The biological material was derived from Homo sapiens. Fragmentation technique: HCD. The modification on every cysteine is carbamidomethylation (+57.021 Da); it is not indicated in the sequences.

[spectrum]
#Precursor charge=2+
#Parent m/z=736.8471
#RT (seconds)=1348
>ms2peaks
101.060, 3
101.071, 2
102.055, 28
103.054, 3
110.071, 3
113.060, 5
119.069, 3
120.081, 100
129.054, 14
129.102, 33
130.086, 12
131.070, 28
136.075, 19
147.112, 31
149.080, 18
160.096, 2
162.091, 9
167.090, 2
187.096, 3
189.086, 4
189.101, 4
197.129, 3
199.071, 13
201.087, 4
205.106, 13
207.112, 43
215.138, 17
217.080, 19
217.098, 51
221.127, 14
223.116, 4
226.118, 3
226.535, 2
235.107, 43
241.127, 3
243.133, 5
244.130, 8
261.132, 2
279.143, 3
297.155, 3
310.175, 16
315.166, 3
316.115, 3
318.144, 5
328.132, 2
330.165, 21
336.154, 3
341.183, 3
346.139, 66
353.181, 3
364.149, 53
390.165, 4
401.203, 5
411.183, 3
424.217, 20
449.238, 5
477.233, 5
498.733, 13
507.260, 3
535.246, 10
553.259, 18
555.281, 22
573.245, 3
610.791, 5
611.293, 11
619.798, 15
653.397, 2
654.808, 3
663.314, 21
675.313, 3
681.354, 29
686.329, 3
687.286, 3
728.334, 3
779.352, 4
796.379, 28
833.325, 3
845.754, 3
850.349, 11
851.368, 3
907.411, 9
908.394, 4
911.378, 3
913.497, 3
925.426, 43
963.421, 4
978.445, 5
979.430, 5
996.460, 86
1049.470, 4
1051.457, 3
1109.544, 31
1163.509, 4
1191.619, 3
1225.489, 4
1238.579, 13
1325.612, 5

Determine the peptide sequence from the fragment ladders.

A neutral mass of 1471.680 Da follows from the precursor at m/z 736.8471 with charge 2+.

We read the y series from the C-terminus, starting from water plus a proton (19.018):
y1 147.112: +128.094 = K
y2 310.175: +163.063 = Y
y3 424.217: +114.042 = N
y4 553.259: +129.042 = E
y5 681.354: +128.095 = K
y6 796.379: +115.025 = D
y7 925.426: +129.047 = E
y8 996.460: +71.034 = A
y9 1109.544: +113.084 = L/I
y10 1238.579: +129.035 = E
y11 1325.612: +87.033 = S
The whole peptide (MH+) lies 147.07 above the last y ion, matching F

b series, read from the N-terminus, starting from a proton (1.007):
b2 235.107: +234.100 = perhaps A + Y, or F + S, or H + P (order unknown)
b3 364.149: +129.042 = E
b4 477.233: +113.084 = L/I
b 1049.470: +572.237 = a gap, left open
b 1163.509: +114.039 = N
Taking water and the last b ion from MH+ leaves 291.17 = perhaps K + Y (order unknown)

Sequence matched: FSELAEDKENYK (theoretical mass 1471.683 Da). The steps do not tell L from I, so the letters chosen there are not shown by the ladders.

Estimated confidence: firm
Assigned peaks:
- 147.11: y1
- 310.18: y2
- 424.22: y3
- 553.26: y4
- 681.35: y5
- 796.38: y6
- 925.43: y7
- 996.46: y8
- 498.73: y8 2+
- 1109.54: y9
- 555.28: y9 2+
- 1238.58: y10
- 619.80: y10 2+
- 1325.61: y11
- 663.31: y11 2+
- 235.11: b2
- 364.15: b3
- 477.23: b4
- 1049.47: b9
- 1163.51: b10
- 129.10: y1-H2O
- 130.09: y1-NH3
- 535.25: y4-H2O
- 779.35: y6-NH3
- 907.41: y7-H2O
- 908.39: y7-NH3
- 978.45: y8-H2O
- 979.43: y8-NH3
- 610.79: y10-H2O 2+
- 217.10: b2-H2O
- 346.14: b3-H2O
- 207.11: a2
- 336.15: a3
- 449.24: a4
- 728.33: precursor-NH3 2+
- 189.09: internal SE-CO
- 199.07: internal SE-H2O
- 201.09: internal AE
- 215.14: internal EL-CO
- 217.08: internal SE
- 243.13: internal EL
- 244.13: internal DK
- 316.12: internal AED
- 330.17: internal SEL
- 401.20: internal SELA
- 102.06: imm. E
- 120.08: imm. F
- 136.08: imm. Y